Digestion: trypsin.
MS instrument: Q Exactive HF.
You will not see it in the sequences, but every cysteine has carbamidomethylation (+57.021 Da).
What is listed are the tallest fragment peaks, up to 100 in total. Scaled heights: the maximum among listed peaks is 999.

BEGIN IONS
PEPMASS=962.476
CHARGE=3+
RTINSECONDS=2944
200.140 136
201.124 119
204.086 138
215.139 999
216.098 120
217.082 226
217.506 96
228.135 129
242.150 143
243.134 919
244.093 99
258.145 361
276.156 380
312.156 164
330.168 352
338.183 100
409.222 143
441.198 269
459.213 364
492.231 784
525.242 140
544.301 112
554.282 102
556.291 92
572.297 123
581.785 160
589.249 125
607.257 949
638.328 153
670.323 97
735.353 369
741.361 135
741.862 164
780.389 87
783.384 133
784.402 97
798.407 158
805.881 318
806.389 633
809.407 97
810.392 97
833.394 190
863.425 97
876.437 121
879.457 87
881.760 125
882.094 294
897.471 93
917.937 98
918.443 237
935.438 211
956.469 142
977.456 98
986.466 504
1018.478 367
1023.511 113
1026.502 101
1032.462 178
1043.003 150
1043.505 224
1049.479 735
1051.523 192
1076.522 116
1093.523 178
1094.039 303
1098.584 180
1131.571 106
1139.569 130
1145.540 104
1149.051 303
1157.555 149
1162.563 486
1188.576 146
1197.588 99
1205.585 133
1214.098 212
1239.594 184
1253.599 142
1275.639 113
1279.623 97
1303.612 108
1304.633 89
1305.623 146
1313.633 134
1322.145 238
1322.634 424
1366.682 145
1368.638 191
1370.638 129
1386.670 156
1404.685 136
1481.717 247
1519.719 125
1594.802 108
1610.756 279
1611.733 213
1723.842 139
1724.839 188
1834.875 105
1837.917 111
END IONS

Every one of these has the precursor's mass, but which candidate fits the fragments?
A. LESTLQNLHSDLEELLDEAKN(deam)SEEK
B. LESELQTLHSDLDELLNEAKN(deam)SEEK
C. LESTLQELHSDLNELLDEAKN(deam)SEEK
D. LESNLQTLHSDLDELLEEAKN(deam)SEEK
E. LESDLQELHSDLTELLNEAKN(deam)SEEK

B, peptide LESELQTLHSDLDELLNEAKN(deam)SEEK. b and y ions matched to peaks: 13 for A, 36 for B, 21 for C, 12 for D and 24 for E.

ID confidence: very high, 99%
Peak labels: a2+ (215.139), y5+ (607.257), b2+ (243.134), y4+ (492.231), y9+ (1049.479), y7+ (806.389), y17++ (986.466), y10+ (1162.563), y2+ (276.156), y6+ (735.353), b4+ (459.213), y2-H2O+ (258.145), b3+ (330.168), b14++ (805.881), y20-NH3++ (1149.051), y23+++ isotope (882.094), b14+ (1610.756), b4-H2O+ (441.198), b13+ (1481.717), y23++ (1322.145), int(ES) (217.082), y18++ isotope (1043.505), y21++ (1214.098), y8+ (935.438), b15+ isotope (1724.839), y19++ (1093.523), y9-NH3+ (1032.462), b3-H2O+ (312.156), b13++ isotope (741.862), y10++ (581.785), y24++ (1386.670), y11++ (638.328), y18++ (1043.003), y20++ (1157.555), b21-H2O++ (1188.576), b23++ (1305.623), b12+ (1366.682), int(LQ) (242.150), prec-H2O+++ (956.469), b11+ (1253.599), y9++ (525.242), b15+ (1723.842), int(AK) (200.140), y12+ (1404.685), b13++ (741.361), y23-NH3++ (1313.633), b7-H2O+ (783.384), y21-NH3++ (1205.585), int(LN) (228.135), y5-H2O+ (589.249), y23+++ (881.760), y13+ (1519.719), b5+ (572.297), int(NE-CO) (216.098), y11+ (1275.639), a5+ (544.301), b20-NH3++ (1131.571), y16+ (1834.875), y10-NH3+ (1145.540), b5-H2O+ (554.282), int(LHS) (338.183), int(NE) (244.093), b21++ (1197.588), y16++ (917.937), y17-H2O++ (977.456), b8-NH3+ (897.471)